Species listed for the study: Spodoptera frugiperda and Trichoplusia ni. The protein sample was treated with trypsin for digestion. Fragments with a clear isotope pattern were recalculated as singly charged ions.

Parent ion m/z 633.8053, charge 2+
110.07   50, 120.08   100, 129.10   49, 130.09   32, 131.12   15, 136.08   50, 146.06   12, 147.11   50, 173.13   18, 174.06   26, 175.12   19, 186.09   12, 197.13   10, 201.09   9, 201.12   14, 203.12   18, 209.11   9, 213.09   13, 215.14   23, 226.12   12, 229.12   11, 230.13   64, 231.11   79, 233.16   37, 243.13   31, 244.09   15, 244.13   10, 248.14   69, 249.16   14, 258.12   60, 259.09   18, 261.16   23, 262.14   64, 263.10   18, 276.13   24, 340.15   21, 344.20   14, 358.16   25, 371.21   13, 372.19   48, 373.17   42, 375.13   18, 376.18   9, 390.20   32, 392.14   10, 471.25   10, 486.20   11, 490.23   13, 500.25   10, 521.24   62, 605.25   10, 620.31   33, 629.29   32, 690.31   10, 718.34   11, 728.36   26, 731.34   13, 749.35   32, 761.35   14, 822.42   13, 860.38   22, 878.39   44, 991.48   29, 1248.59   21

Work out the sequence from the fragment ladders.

Precursor m/z 633.8053, charge 2+, neutral mass 1265.596 Da.

The y ladder begins at 19.018 (water plus a proton) and is read from the C-terminus:
y1 147.11: +128.09 = K
y2 262.14: +115.03 = D
y3 390.20: +128.06 = Q
y4 521.24: +131.04 = M
y5 620.31: +99.07 = V
y6 749.35: +129.04 = E
y7 878.39: +129.04 = E
y8 991.48: +113.09 = L/I
Last y ion to whole peptide (MH+): 275.12 = maybe F + Q, or K + M(+15.99); order not shown

So far the sequence reads {275.12}LEEVMQDK, with masses in place of the unread parts. Mass does not tell L from I, so L stands for either.

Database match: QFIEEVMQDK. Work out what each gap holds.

275.12: QF, 275.127 by calculation
The whole peptide comes to 1265.596 Da, against 1265.596 measured.

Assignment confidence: 0.99
Assigned peaks:
* 120.08 = immonium F
* 248.14 = a2
* 262.14 = y2
* 521.24 = y4
* 258.12 = b2-H2O
* 147.11 = y1
* 129.10 = y1-H2O
* 372.19 = y3-H2O
* 878.39 = y7
* 373.17 = y3-NH3
* 233.16 = int FI-CO
* 620.31 = y5
* 130.09 = y1-NH3
* 629.29 = b5-H2O
* 749.35 = y6
* 390.20 = y3
* 243.13 = int IE
* 991.48 = y8
* 728.36 = b6-H2O
* 358.16 = int EEV
* 276.13 = b2
* 215.14 = int IE-CO
* 261.16 = int FI
* 860.38 = b7-NH3
* 340.15 = int EEV-H2O
* 259.09 = int EE
* 375.13 = int MQD
* 244.09 = int QD
* 201.12 = int EV-CO
* 371.21 = b3-H2O
* 731.34 = y6-H2O
* 229.12 = int EV
* 244.13 = y2-H2O
* 500.25 = b4-H2O
* 471.25 = int IEEV